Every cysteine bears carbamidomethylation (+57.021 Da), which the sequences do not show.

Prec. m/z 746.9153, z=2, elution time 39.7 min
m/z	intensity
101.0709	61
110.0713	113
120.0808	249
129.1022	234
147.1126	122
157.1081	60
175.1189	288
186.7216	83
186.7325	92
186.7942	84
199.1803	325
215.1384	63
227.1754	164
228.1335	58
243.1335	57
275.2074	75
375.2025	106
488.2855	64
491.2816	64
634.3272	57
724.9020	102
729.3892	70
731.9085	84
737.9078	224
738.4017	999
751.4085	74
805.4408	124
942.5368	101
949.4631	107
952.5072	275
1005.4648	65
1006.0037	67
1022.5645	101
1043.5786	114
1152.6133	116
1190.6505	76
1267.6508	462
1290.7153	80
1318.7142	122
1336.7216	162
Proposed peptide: RSNLSLASLTFQR, probability 0.99
Molecular formula: C64H109N21O20
Calculated mass: 1491.8158 Da
Intensity explained: 48%
Bonds covered: 7 of 12
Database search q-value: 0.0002
Source protein: Myc target protein 1 (MYCT1, Q8N699)
Protein positions: 134-146
Species: Homo sapiens
Observed mass: 1491.816 Da
Order taken from the database: S2-L4, S5-A7, S8-L9
Peak labels: 101.0709 -> Q immonium, 120.0808 -> F immonium, 157.1081 -> y1-H2O, 175.1189 -> y1, 215.1384 -> internal-LT, 228.1335 -> internal-NL, 737.9078 -> p-H2O++, 738.4017 -> p-NH3++, 751.4085 -> y6, 942.5368 -> b9, 1022.5645 -> y9, 1043.5786 -> b10, 1190.6505 -> b11, 1290.7153 -> a12, 1318.7142 -> b12, 1336.7216 -> y12

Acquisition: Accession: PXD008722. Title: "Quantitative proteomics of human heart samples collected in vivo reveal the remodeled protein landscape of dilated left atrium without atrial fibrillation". Sample: Homo sapiens. The sample: material: right atrium biopsy; clinical group: mitral valve regurgitation; fraction: 6. Digestion of the proteins employed trypsin. The fragmentation method was HCD, and the measurements were made on Q Exactive.